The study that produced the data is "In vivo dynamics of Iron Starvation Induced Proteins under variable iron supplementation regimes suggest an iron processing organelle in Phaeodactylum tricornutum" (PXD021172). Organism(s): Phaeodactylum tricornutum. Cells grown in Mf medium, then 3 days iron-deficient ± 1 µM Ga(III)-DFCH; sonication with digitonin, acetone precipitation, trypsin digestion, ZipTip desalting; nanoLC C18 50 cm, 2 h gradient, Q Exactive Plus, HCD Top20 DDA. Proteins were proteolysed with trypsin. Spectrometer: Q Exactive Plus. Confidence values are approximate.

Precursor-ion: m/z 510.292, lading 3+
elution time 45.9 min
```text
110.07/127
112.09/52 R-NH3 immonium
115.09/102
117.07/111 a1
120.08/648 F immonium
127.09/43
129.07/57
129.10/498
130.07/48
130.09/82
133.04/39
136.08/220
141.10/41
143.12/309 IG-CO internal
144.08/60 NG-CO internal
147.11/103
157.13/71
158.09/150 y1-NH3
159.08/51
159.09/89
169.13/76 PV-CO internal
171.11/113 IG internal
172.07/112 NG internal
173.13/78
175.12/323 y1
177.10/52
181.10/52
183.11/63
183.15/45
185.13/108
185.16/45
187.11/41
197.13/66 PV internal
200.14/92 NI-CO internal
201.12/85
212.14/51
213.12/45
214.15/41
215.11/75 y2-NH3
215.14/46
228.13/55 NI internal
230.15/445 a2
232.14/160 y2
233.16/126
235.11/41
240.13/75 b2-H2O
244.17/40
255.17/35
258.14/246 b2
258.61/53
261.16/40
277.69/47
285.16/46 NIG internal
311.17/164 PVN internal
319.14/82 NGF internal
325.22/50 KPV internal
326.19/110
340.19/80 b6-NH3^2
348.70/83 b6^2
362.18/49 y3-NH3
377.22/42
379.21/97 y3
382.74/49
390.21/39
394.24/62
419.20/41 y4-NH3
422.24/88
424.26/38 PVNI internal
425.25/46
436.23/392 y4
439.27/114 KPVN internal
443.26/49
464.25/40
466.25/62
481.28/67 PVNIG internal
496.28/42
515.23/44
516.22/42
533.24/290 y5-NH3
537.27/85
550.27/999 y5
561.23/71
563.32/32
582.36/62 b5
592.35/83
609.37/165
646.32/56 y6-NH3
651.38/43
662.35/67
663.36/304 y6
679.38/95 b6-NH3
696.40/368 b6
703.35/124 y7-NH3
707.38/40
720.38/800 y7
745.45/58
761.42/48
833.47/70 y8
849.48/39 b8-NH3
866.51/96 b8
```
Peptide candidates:
1) (cam)-SLKPVNIGINGFGR: fair, 70%
Precursor neutral mass: 1527.854 Da